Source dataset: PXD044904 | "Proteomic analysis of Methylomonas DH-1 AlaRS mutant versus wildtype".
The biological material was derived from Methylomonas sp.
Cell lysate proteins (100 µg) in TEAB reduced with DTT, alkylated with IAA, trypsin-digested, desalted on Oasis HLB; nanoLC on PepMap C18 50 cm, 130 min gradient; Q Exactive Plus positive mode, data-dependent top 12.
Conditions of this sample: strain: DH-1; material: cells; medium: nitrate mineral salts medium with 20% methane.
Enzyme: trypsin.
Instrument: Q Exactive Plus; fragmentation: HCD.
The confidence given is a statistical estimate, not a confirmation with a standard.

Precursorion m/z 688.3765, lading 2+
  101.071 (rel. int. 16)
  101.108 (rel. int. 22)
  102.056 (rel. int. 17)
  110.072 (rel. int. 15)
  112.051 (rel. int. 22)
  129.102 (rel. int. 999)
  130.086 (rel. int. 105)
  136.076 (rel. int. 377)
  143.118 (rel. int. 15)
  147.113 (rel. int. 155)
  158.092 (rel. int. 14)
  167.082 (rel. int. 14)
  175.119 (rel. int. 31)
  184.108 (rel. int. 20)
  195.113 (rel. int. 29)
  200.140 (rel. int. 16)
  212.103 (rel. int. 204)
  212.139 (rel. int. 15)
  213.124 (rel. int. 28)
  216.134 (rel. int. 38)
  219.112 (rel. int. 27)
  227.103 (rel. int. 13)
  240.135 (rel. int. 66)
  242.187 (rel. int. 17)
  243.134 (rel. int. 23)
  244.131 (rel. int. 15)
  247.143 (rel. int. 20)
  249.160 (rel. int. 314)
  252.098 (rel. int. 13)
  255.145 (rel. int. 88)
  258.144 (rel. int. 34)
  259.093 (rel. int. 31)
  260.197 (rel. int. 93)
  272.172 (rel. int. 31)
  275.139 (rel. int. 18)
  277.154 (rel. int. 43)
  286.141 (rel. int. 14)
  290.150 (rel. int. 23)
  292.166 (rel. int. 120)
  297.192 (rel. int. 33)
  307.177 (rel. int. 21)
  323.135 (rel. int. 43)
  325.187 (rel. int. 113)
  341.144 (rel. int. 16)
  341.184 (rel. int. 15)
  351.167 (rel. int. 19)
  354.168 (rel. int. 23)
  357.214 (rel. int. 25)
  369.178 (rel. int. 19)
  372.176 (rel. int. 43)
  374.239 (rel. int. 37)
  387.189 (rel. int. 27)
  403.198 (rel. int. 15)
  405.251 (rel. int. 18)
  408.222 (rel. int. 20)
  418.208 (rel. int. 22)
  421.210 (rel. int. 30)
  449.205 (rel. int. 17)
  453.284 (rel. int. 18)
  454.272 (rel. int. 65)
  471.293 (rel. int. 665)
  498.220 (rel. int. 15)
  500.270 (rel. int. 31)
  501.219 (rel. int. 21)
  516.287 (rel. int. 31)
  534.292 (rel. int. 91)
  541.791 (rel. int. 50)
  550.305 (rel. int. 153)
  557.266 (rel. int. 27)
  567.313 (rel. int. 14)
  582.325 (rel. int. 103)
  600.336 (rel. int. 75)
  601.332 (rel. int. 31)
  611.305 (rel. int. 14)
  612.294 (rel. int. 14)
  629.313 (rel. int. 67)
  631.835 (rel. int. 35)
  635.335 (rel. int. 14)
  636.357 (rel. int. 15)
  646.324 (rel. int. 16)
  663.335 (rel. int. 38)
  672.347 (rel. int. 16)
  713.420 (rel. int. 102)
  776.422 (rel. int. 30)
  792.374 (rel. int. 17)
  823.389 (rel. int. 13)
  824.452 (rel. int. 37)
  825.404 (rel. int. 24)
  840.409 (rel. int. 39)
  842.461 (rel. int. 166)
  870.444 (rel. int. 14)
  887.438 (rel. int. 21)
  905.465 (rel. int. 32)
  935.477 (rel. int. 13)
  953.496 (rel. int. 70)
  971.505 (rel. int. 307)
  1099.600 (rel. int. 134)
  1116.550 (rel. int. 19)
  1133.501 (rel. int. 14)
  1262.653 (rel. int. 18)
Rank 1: LYKEEIEPNIK 0.99
Modifications: none; Chemical formula: C63H102N14O20; Monoisotopic mass: 1374.7395 Da; Precursor error: -0.8 ppm; Cleavages seen: 10 of 10; Neutral mass: 1374.738 Da
Peak assignments: y1 147.113, y2 260.197, y3 374.239, y4 471.293, y5 600.336, y6 713.420, y6^2 357.214, y7 842.461, y8 971.505, y9 1099.600, y9^2 550.305, y10 1262.653, y10^2 631.835, b2 277.154, b3 405.251, b4 534.292, b5 663.335, b6 776.422, b7 905.465, b9 1116.550, y1-H2O 129.102, y1-NH3 130.086, y2-H2O 242.187, y4-H2O 453.284, y5-H2O 582.325, y7-H2O 824.452, y8-H2O 953.496, y9-NH3^2 541.791, b4-H2O 516.287, a2 249.160, int. PN-CO 184.108, int. PN 212.103, int. EP 227.103, int. KE-H2O 240.135, int. EI 243.134, int. KE 258.144, int. EE 259.093, int. YK 292.166, int. EPN-H2O 323.135, int. PNI 325.187, int. EPN 341.144, int. EEI-H2O 354.168, int. KEE-H2O 369.178, int. EEI 372.176, int. KEE 387.189, int. YKE-H2O 403.198, int. YKE 421.210, int. KEEI 500.270, int. EEIE 501.219, imm(K) 101.108, imm(E) 102.056, imm(Y) 136.076